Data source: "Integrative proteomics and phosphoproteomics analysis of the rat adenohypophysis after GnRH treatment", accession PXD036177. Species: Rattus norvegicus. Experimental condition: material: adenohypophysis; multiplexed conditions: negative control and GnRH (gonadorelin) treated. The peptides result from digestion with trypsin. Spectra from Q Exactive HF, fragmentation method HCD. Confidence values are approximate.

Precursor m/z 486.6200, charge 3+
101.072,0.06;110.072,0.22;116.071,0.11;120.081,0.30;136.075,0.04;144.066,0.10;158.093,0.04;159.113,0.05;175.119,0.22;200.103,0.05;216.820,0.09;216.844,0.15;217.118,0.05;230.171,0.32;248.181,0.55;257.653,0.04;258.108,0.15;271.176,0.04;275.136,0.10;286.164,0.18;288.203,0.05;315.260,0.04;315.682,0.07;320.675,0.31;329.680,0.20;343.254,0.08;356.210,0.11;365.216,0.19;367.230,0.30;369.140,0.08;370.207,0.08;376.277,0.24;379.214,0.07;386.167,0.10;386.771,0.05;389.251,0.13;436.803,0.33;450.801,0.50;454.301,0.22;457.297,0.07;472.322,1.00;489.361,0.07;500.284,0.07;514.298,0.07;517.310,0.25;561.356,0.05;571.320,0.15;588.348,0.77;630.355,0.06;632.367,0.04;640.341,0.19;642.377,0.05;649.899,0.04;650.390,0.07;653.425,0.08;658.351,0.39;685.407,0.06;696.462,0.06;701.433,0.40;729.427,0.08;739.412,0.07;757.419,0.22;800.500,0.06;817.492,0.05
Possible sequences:
#1 (tmt)-HFGSVIAQTIR (prob. 0.99)
PTMs: a TMT 6/10/11-plex tag on the N-terminus
Calculated mass: 1456.8353 Da
Precursor mass error: +1.9 ppm
Bond coverage: 10 of 10
Organism: Rattus norvegicus
Order not shown by the fragments: none
Explained peaks:
588.348	y_5+
701.433	y_6+
658.351	b_4+
230.171	whole tag
320.675	b_4-H2O++
367.230	b_1+
120.081	imm(F)
517.310	y_4+
757.419	b_5+
110.072	imm(H)
175.119	y_1+
329.680	b_4++
640.341	b_4-H2O+
286.164	b_3++
571.320	b_3+
389.251	y_3+
729.427	prec++
370.207	b_5-H2O++
514.298	b_2+
739.412	b_5-H2O+
379.214	b_5++
500.284	y_4-NH3+
101.072	imm(Q)
630.355	a_4+
800.500	y_7+
200.103	internal-AQ
288.203	y_2+
257.653	b_2++
271.176	y_2-NH3+
158.093	y_1-NH3+